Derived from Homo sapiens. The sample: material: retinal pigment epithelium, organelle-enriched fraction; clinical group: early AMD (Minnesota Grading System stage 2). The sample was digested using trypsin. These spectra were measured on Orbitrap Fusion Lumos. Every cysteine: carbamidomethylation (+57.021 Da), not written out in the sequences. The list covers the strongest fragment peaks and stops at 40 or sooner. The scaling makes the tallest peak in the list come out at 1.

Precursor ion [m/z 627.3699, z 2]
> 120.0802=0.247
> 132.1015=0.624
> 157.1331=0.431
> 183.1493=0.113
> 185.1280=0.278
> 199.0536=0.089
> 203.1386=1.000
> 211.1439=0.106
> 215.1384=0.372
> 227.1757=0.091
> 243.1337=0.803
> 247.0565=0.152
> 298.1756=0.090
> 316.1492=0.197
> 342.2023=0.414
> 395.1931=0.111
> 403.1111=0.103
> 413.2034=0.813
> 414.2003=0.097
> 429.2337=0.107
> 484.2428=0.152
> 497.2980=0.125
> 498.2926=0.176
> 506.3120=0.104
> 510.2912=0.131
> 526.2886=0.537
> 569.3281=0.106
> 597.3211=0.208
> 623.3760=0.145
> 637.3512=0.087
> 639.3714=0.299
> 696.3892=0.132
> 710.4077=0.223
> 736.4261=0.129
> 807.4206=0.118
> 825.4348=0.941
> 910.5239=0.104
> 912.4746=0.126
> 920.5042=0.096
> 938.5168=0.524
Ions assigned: 132.10: y1+ | 183.15: int(PI-CO) | 185.13: y2-H2O+ | 203.14: y2+ | 211.14: int(PI) | 215.14: a2+ | 227.18: int(II) | 243.13: b2+ | 298.18: int(PIS) | 316.15: int(ISD) | 342.20: b3+ | 413.20: int(PISD) | 429.23: int(ISDI) | 510.29: b5+ | 526.29: int(PISDI) | 623.38: b6+ | 639.37: int(PISDII) | 710.41: b7+ | 807.42: b8-H2O+ | 825.43: b8+ | 910.52: a9+ | 920.50: b9-H2O+ | 938.52: b9+
Candidate: LEVAPISDIIAI (0.99)
Elemental formula: C58H100N12O18
Theoretical neutral mass: 1252.7279 Da
Explained intensity: 76%
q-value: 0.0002
Protein: Electron transfer flavoprotein subunit alpha, mitochondrial (ETFA, P13804)
Position in protein: 127-138
Taxon: Homo sapiens
Specificity: one end was not made by the enzyme